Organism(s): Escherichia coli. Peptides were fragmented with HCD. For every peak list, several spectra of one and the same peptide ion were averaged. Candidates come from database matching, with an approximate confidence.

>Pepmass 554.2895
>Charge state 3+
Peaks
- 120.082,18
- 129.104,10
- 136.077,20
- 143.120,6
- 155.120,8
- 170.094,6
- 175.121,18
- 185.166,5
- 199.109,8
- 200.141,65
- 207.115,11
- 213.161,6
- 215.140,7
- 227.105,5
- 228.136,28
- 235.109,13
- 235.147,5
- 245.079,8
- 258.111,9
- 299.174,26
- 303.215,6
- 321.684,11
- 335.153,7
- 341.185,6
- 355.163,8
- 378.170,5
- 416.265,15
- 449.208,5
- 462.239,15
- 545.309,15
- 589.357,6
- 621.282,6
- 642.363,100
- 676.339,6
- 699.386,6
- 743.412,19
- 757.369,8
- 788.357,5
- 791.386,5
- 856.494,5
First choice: (cam)-GLAYVDELTPEQIR, 99%
Modifications: carbamidomethylation on the N-terminus
Monoisotopic mass: 1659.8468 Da
Explained intensity: 78%
Protein: Glutamine--tRNA ligase (glnS, P00962)
Organism: Escherichia coli
Order taken from the database: G1-L2, V5-D6, Q12-I13
Peak identities: 136.077: immonium Y, 175.121: y1, 199.109: internal-TP, 200.141: a2, 207.115: internal-AY-CO, 215.140: internal-LT, 227.105: internal-PE, 228.136: b2, 235.109: internal-AY, 245.079: internal-DE, 258.111: internal-EQ, 299.174: b3, 321.684: y5²⁺, 355.163: internal-PEQ, 378.170: internal-YVD, 416.265: y3, 449.208: internal-AYVD, 462.239: b4, 545.309: y4, 642.363: y5, 676.339: b6, 743.412: y6, 856.494: y7